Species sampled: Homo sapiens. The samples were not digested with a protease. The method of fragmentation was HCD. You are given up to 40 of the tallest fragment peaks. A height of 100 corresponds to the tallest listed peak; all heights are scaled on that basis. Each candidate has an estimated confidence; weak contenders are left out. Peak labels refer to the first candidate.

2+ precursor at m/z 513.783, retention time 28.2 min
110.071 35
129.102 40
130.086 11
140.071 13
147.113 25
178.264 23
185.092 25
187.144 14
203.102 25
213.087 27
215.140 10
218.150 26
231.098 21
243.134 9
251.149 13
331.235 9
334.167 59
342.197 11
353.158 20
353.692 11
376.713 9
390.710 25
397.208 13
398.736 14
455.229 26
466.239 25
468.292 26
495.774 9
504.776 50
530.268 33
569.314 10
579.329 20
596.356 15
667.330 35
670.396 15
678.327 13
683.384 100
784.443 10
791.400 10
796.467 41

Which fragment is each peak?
[(147.113, "y_1 +K"), (218.150, "y_2 +A"), (331.235, "y_3 +I"), (468.292, "y_4 +H"), (596.356, "y_5 +Q"), (683.384, "y_6 +S"), (342.197, "y_6++"), (796.467, "y_7 +I"), (398.736, "y_7++"), (231.098, "b_2 +ET"), (129.102, "y_1-H2O"), (130.086, "y_1-NH3"), (579.329, "y_5-NH3"), (213.087, "b_2-H2O"), (678.327, "b_6-H2O"), (791.400, "b_7-H2O"), (203.102, "a_2"), (504.776, "prec-H2O++"), (187.144, "internal TI-CO"), (215.140, "internal TI"), (251.149, "internal HI"), (353.158, "internal SQH"), (466.239, "internal ISQH"), (110.071, "imm H")]

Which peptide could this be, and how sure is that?
* ETISQHIAK 0.99

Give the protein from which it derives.
Globoside alpha-1,3-N-acetylgalactosaminyltransferase 1 (GBGT1, Q8N5D6), residues 185 to 193.

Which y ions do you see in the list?
y1, y2, y3, y4, y5, y6 and y7.